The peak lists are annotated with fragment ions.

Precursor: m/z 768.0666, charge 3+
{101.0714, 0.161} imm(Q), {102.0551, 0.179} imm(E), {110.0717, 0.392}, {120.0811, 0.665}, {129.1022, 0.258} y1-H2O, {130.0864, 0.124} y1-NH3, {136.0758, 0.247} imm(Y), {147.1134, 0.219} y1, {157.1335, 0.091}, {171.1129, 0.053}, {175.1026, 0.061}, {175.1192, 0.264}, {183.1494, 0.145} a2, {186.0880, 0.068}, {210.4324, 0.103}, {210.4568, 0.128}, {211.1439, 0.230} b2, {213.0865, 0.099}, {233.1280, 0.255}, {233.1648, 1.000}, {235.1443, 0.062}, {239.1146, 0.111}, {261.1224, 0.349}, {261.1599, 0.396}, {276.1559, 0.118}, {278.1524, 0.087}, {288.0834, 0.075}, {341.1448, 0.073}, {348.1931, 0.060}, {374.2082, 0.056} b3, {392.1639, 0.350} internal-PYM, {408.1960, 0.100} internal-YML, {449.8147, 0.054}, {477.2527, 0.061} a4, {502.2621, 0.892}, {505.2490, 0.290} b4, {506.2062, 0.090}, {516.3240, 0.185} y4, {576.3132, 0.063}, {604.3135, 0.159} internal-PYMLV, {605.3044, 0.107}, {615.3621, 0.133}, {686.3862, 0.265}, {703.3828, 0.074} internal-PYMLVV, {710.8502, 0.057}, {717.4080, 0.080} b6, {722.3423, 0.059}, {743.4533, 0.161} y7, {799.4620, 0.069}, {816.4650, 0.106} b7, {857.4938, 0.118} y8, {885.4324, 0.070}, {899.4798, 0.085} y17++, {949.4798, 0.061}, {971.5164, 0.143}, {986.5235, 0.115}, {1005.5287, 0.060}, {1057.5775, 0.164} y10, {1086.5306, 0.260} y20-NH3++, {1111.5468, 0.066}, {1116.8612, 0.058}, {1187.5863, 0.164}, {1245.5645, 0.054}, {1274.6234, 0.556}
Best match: IPYMLVVGDQEAENGAVNVRK (prob. 99%)
Formula: C100H164N28O32S
Precursor error: -0.3 ppm
Share of listed intensity explained: 33%
Backbone bonds with an ion: 10 of 20
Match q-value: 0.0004
Protein: Threonine--tRNA ligase 1 (thrS, P18255)
Position in protein: 599-619
Measured neutral mass: 2301.178 Da
Residues the ladder does not order: I1-P2, L5-V6, G8-E11, A12-E13, G15-V17, N18-R20

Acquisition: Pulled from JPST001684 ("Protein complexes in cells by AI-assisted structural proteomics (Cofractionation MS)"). The sample material stems from Bacillus subtilis subsp. subtilis str. 168. Recorded for this sample: strain: 168. enzyme=trypsin. Run on Q Exactive.